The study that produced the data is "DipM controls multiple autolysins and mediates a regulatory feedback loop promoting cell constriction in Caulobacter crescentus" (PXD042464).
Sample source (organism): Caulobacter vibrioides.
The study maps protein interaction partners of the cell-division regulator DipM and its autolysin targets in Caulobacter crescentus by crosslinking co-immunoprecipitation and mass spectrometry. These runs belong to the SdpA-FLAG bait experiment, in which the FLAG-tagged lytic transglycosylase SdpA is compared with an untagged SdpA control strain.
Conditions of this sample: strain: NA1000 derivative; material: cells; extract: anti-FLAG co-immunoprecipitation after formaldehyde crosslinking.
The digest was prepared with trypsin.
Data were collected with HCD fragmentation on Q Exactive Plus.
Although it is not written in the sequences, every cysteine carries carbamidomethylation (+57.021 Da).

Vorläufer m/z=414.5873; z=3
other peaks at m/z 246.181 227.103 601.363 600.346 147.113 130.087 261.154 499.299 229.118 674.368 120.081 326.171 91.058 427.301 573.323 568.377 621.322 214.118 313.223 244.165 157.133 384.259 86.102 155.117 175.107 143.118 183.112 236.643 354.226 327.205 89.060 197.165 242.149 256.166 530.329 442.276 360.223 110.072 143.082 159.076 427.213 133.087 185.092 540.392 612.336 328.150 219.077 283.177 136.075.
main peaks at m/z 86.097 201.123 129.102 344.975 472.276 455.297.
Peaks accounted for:
  147.113 y1
  246.181 y2
  472.276 y4
  236.643 y4++
  573.323 y5
  674.368 y6
  313.223 b3
  384.259 b4
  455.297 b5
  568.377 b6
  129.102 y1-H2O
  130.087 y1-NH3
  427.301 a5
  214.118 int AAA
  256.166 int LAA
  326.171 int PEV
  327.205 int LAAA
  328.150 int TPE
  86.097 imm. L/I
Proposed peptide: KLAAALTTPEVK
ID confidence: 99%
Mods: none | Formula: C56H100N14O17 | Error: +0.8 ppm | Intensity explained: 50% | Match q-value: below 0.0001 | Source protein: Lipoprotein (CCNA_02747, A0A0H3CD03) | Protein's organism: Caulobacter vibrioides